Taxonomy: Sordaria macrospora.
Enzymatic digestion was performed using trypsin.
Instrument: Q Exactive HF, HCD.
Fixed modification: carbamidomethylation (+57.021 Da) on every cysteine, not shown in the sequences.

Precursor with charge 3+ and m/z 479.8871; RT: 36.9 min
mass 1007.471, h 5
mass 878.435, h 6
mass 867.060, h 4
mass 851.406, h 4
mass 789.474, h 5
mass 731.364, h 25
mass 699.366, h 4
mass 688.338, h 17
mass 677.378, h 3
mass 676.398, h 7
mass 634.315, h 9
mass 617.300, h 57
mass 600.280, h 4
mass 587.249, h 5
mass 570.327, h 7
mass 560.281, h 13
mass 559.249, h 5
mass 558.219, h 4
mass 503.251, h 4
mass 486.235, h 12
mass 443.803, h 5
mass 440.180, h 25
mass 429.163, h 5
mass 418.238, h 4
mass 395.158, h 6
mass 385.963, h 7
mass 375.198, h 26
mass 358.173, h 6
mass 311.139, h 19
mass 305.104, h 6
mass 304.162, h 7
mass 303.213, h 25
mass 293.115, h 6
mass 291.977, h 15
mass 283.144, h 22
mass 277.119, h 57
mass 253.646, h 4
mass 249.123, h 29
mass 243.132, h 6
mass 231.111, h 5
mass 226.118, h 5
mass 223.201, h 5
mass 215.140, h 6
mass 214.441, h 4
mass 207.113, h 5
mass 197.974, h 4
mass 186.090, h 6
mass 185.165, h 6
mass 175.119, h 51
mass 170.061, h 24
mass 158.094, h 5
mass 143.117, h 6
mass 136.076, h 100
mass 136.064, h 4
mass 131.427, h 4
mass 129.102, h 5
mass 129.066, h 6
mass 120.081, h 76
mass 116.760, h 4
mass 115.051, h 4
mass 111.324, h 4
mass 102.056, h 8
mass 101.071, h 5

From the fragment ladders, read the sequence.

The precursor appears at m/z 479.8871 with charge 3+; its neutral mass is 1436.639 Da.

y ladder as read from the C-terminus, with water plus a proton (19.018) as the base:
y1 175.119: +156.101 = R
y2 304.162: +129.043 = E
y3 375.198: +71.036 = A
y4 503.251: +128.053 = Q
y5 560.281: +57.030 = G
y6 617.300: +57.019 = G
y7 688.338: +71.038 = A
y8 851.406: +163.068 = Y
Taking the last y ion from MH+ leaves 586.24 = residues left unassigned

From the N-terminus, the b series, with one proton (1.007) as its origin:
b2 277.119: +276.112 = perhaps E + F (order unknown)
b3 440.180: +163.061 = Y
b4 587.249: +147.069 = F

What the steps support is [gap 276.112]YFYAGGQAER; they leave the rest open.

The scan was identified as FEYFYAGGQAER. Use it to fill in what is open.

- FE: calculated 276.111, observed 276.112
Whole peptide: calculated 1436.636 Da, measured 1436.639.

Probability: 0.99
What each peak is: 136.076: immonium Y, 120.081: immonium F, 277.119: b(2), 617.300: y(6), 175.119: y(1), 249.123: a(2), 375.198: y(3), 440.180: b(3), 283.144: YF-CO internal, 311.139: YF internal, 688.338: y(7), 560.281: y(5), 486.235: y(4)-NH3, 102.056: immonium E, 304.162: y(2), 358.173: y(3)-NH3, 293.115: EY internal, 129.066: AG internal, 101.071: immonium Q, 158.094: y(1)-NH3, 587.249: b(4), 503.251: y(4), 851.406: y(8), 600.280: y(6)-NH3, 115.051: GG internal
Probable co-eluting peptide: NKIDVEVIEFPTDDKR/4 at m/z 480.26, with 303.213: y(2), 418.238: y(3), 570.327: b(5), 634.315: y(5), 699.366: b(6), 731.364: y(6), 878.435: y(7)